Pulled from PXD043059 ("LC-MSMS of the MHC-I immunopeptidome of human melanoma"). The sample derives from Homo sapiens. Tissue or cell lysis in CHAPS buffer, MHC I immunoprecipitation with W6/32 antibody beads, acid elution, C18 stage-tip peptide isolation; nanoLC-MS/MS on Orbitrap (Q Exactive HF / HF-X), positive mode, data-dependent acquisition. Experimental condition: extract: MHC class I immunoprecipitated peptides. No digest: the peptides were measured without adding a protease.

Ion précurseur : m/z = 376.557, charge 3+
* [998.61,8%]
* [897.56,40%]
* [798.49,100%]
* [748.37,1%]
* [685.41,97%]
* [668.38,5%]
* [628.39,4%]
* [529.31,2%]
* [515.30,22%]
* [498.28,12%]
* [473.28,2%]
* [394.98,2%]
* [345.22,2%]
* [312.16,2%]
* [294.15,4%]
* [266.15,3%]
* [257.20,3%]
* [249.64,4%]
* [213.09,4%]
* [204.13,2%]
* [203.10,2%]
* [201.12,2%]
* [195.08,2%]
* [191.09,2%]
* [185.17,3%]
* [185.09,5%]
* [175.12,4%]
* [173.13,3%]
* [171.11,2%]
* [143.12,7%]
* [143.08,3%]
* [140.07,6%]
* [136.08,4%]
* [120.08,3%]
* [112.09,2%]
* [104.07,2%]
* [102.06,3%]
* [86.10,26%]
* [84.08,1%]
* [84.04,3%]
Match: ETVLGIPRSR (confidence 99%)
Mods: none
Elemental formula: C48H86N16O15
Calculated mass: 1126.6459 Da
Organism: Homo sapiens
Peak identities:
* [998.61,8%] = y9
* [897.56,40%] = y8
* [798.49,100%] = y7
* [748.37,1%] = ?
* [685.41,97%] = y6
* [668.38,5%] = y6-NH3
* [628.39,4%] = y5
* [529.31,2%] = ?
* [515.30,22%] = y4
* [498.28,12%] = y4-NH3
* [473.28,2%] = ?
* [394.98,2%] = ?
* [345.22,2%] = ?
* [312.16,2%] = b3-H2O
* [294.15,4%] = ?
* [266.15,3%] = ?
* [257.20,3%] = ?
* [249.64,4%] = y4-NH3 2+
* [213.09,4%] = b2-H2O
* [204.13,2%] = ?
* [203.10,2%] = a2
* [201.12,2%] = internal TV
* [195.08,2%] = ?
* [191.09,2%] = ?
* [185.17,3%] = ?
* [185.09,5%] = ?
* [175.12,4%] = y1
* [173.13,3%] = internal TV-CO
* [171.11,2%] = internal LG
* [143.12,7%] = internal LG-CO
* [143.08,3%] = ?
* [140.07,6%] = ?
* [136.08,4%] = ?
* [120.08,3%] = ?
* [112.09,2%] = imm(R-NH3)
* [104.07,2%] = ?
* [102.06,3%] = a1
* [86.10,26%] = imm(L/I)
* [84.08,1%] = ?
* [84.04,3%] = imm(E-H2O)